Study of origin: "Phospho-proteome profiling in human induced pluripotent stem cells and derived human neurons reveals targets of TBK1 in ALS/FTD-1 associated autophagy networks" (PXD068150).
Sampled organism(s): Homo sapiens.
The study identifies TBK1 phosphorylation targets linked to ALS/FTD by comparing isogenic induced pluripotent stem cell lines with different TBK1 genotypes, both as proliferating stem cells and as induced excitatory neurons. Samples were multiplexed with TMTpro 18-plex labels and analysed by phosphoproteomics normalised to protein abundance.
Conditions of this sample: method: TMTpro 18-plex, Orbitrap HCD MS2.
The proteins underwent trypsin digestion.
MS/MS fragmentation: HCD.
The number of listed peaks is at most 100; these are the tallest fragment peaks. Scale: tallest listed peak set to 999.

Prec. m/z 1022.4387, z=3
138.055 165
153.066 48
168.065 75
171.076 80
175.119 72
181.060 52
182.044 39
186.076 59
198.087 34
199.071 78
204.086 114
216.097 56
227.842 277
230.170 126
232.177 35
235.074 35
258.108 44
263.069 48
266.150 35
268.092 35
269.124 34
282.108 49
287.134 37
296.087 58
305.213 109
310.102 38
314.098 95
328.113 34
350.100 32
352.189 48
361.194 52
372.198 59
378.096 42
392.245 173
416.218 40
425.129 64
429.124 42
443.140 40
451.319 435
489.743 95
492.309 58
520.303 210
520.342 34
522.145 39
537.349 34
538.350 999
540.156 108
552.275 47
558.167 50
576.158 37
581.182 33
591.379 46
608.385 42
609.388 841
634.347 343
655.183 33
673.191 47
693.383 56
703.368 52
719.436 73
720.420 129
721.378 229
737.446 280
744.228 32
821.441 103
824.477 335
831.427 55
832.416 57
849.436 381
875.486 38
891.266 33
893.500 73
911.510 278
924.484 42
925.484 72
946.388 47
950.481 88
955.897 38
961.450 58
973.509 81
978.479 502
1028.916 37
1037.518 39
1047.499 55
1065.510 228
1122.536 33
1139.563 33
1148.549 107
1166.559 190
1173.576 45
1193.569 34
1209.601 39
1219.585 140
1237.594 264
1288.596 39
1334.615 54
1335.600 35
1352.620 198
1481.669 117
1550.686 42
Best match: (+304.21)-SQNSQESTADES(+79.97)EDDM(+15.99)SSQASK(+304.21)
Estimated confidence: firm, 99%
Mods: a TMTpro tag on the N-terminus, phosphorylation on S12, oxidation on M16 and a TMTpro tag on K22
Elemental formula: C104[13C]14H192N29[15N]4O57PS
Calculated monoisotopic mass: 3064.2949 Da
Precursor error: -0.2 ppm
Explained intensity: 73%
Taxon: Homo sapiens
Order not shown by the fragments: S12-E13, D15-M16
Ion assignments: 198.087 (int SQ-H2O), 216.097 (int SQ), 235.074 (int M(+15.99)S), 258.108 (int QE), 263.069 (int DM(+15.99)), 269.124 (int SQA-H2O), 287.134 (int SQA), 305.213 (whole tag), 350.100 (int DM(+15.99)S), 378.096 (int DDM(+15.99)), 392.245 (b1), 451.319 (y1), 492.309 (a2), 520.303 (b2), 520.342 (y2-H2O), 538.350 (y2), 591.379 (y3-H2O), 609.388 (y3), 634.347 (b3), 693.383 (a4), 703.368 (b4-H2O), 719.436 (y4-H2O), 720.420 (y4-NH3), 721.378 (b4), 737.446 (y4), 821.441 (a5), 824.477 (y5), 831.427 (b5-H2O), 832.416 (b5-NH3), 849.436 (b5), 893.500 (y6-H2O), 911.510 (y6), 950.481 (a6), 961.450 (b6-NH3), 978.479 (b6), 1037.518 (a7), 1047.499 (b7-H2O), 1065.510 (b7), 1148.549 (b8-H2O), 1166.559 (b8), 1173.576 (y8), 1209.601 (a9), 1219.585 (b9-H2O), 1237.594 (b9), 1288.596 (y9), 1334.615 (b10-H2O), 1335.600 (b10-NH3), 1352.620 (b10), 1481.669 (b11), 1550.686 (b12-H3PO4)